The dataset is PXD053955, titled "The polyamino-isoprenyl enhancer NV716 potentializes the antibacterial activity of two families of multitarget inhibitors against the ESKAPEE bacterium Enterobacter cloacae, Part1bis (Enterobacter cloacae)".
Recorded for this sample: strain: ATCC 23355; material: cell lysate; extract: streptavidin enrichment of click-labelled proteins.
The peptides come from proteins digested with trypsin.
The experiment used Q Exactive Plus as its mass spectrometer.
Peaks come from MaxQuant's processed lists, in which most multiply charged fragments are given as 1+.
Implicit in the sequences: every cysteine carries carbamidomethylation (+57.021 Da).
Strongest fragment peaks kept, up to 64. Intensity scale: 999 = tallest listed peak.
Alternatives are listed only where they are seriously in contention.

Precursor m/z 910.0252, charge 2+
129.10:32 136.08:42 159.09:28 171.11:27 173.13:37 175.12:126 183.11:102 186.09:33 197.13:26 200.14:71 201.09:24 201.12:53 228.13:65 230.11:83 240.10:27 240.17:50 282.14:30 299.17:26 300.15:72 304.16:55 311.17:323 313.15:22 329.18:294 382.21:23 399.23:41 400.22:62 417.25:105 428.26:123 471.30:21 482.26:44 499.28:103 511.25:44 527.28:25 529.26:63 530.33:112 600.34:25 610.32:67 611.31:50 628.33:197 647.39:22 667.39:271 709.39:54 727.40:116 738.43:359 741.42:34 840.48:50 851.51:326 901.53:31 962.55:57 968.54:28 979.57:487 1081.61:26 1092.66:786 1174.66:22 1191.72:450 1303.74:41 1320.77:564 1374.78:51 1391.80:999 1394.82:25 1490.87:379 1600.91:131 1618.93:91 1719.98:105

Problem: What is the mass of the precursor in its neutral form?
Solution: Subtract 1.00728 from the m/z and multiply the result by 2: 1818.036 Da.

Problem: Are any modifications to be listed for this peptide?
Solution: No.

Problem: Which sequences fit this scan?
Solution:
1. VTQVAEVLQLAHLLER | near certain

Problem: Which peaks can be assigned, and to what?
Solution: y12 1391.80, y9 1092.66, y11 1320.77, y8 979.57, y10 1191.72, y13 1490.87, y6 738.43, y7 851.51, b3-H2O 311.17, b3 329.18, y5 667.39, b6 628.33, y14-H2O 1600.91, y1 175.12, b4 428.26, b7 727.40, y4 530.33, y15 1719.98, y3 417.25, b5 499.28, b2-H2O 183.11, y14 1618.93, int TQ 230.11, int VAE 300.15, int QV-CO 200.14, b6-H2O 610.32, int QV 228.13, y3-NH3 400.22, y8-NH3 962.55, y2 304.16, b7-H2O 709.39, b2 201.12, y12-NH3 1374.78, b6-NH3 611.31, b8 840.48, b5-NH3 482.26, y11-NH3 1303.74, int VAEV 399.23, a2 173.13, int VAE-H2O 282.14, b9 968.54, int VA 171.11, int QVA 299.17, a6 600.34, int AE 201.09, a5 471.30